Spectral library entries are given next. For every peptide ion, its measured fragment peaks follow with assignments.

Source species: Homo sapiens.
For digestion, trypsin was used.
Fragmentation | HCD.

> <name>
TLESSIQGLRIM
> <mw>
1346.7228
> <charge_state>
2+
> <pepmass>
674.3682
Mass	rel. int.	ion
101.071	51	imm Q
102.055	31	imm E
111.618	26
120.081	24
125.956	33
129.102	38
143.118	34
150.058	24	y1
173.129	23
187.144	999	a2
197.128	23	b2-H2O
199.071	22	internal ES-H2O
215.139	420	b2
217.081	21	internal ES
243.133	45	internal LE
263.142	37	y2
286.102	31
326.170	21	b3-H2O
327.213	22	internal GLR
344.181	96	b3
353.181	26
371.192	39
399.186	27
419.243	123	y3
482.223	46
500.233	43	b5-H2O
532.326	44	y4
589.349	313	y5
613.320	22	b6-H2O
700.381	50	y6-NH3
717.406	355	y6
742.417	23
830.490	170	y7
871.463	43
917.521	191	y8
984.556	28
1004.554	406	y9
1085.595	48	b10
1115.586	68	y10-H2O
1133.596	531	y10
Assignment confidence: high

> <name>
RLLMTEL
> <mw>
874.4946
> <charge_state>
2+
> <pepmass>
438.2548
Mass	rel. int.	ion
102.055	485	imm E
104.053	153	imm M
129.102	235
130.086	147
132.102	876	y1
143.118	142
147.113	134
159.076	96
171.113	240
181.097	111
185.165	210
187.144	476
197.128	207
199.107	119
199.180	171
200.139	108
203.102	104	internal TE-CO
204.134	150
215.138	268
231.097	133	internal TE
243.134	444	y2-H2O
363.701	111	b6-H2O²⁺
383.275	357	b3
486.320	197	a4
501.290	218
514.316	465	b4
557.828	132
571.335	179
587.369	256	a5
597.354	614	b5-H2O
608.357	137
615.363	388	b5
650.388	171
674.394	125
700.377	106
716.411	583	a6
744.406	999	b6
763.465	109
773.462	197
902.504	316
Assignment confidence: high

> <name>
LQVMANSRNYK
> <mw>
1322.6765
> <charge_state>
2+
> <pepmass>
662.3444
Mass	rel. int.	ion
110.072	107
129.102	633	y1-H2O
130.086	205	y1-NH3
131.118	365
136.076	126	imm Y
147.112	370	y1
178.053	166
179.048	91
187.108	77
200.139	93
210.025	773
214.155	77	a2
225.123	145	b2-NH3
226.118	128
242.150	999	b2
244.130	81
260.070	85
260.197	192
276.101	614
341.216	237	b3
381.177	87
414.196	112
536.273	214
536.608	216
541.771	213	y9²⁺
548.743	99
597.290	204	y10-NH3²⁺
629.808	80
644.822	144
652.834	107
653.317	150
781.391	124	y6
852.431	390	y7
886.444	90
966.445	86	y8-NH3
983.471	705	y8
984.462	108
1048.534	109
1063.445	337
1082.540	784	y9
Assignment confidence: high